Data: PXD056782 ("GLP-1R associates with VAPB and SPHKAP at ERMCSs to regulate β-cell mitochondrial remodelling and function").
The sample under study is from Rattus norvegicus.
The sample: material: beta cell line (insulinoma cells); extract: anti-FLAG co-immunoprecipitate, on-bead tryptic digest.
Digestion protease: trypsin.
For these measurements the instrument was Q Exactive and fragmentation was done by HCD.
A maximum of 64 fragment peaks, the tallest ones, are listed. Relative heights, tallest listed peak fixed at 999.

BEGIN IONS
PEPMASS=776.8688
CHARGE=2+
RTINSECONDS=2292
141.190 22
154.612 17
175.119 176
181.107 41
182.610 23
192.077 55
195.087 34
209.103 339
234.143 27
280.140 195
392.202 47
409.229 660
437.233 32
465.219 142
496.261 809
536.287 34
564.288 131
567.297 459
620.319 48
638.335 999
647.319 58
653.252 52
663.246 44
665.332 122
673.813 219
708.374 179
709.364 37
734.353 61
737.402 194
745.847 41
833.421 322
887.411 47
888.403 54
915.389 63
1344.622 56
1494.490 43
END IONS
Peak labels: y6 (638.34) | y4 (496.26) | y3 (409.23) | y5 (567.30) | b2 (209.10) | b3 (280.14) | y7 (737.40) | y1 (175.12) | b5 (465.22) | b6 (564.29) | b7 (665.33) | b9 (915.39) | b7-H2O (647.32) | y13 (1344.62) | y8 (888.40) | y6-H2O (620.32) | y3-NH3 (392.20) | a2 (181.11)
Suggested sequence: AHAGQVTC(triox)VAASPHR
Assignment confidence: 0.90
Chemical formula: C62H101N23O22S | Intensity explained: 78% | Backbone bonds with an ion: 11 of 14 | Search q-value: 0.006 | Precursor neutral mass: 1551.723 Da | Order not shown by the fragments: A1-H2, G4-Q5, P13-H14